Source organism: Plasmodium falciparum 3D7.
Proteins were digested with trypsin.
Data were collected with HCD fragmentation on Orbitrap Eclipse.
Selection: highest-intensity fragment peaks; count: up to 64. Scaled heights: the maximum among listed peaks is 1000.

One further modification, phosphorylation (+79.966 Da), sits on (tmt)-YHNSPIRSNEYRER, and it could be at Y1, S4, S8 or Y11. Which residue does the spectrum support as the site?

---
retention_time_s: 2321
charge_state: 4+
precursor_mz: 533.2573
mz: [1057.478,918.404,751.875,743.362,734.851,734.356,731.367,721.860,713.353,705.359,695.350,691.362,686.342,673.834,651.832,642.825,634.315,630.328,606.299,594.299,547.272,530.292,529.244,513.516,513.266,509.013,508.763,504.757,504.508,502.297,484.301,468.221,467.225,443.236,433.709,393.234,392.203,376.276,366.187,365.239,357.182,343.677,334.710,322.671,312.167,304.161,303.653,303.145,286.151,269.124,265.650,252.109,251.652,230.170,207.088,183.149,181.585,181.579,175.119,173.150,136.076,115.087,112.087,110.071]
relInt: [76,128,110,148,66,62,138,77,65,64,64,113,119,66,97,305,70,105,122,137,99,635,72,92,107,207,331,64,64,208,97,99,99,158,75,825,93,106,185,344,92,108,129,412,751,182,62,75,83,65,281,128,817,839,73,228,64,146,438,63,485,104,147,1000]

The site is S8, that is, (tmt)-YHNSPIRS(ph)NEYRER. The site that agrees with y4^2 at 312.167 and y6^2 at 433.709 is S8 and not Y11. The site that agrees with b4^2 at 366.187, y10^3 at 467.225 and b4 at 731.367 is S8 and not S4. b3^2 at 322.671, b1 at 393.234 and b2 at 530.292: consistent with S8, not with Y1.

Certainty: 95%
Explained peaks: 175.119 = y1, 304.161 = y2, 312.167 = y4^2, 433.709 = y6^2, 467.225 = y10^3, 393.234 = b1, 530.292 = b2, 265.650 = b2^2, 322.671 = b3^2, 731.367 = b4, 366.187 = b4^2, 286.151 = y2-H2O, 443.236 = y3-NH3, 606.299 = y4-NH3, 303.653 = y4-NH3^2, 734.356 = y5-H2O, 468.221 = y7-H3PO4^2, 751.875 = y12-H3PO4^2, 713.353 = b4-H2O, 357.182 = b4-H2O^2, 705.359 = b10-H3PO4^2, 365.239 = a1, 502.297 = a2, 508.763 = parent-H3PO4^4, 252.109 = internal HN, 110.071 = immonium H, 112.087 = immonium R-NH3, 136.076 = immonium Y, 230.170 = tag ion, 509.013 = parent-H3PO4^4 iso1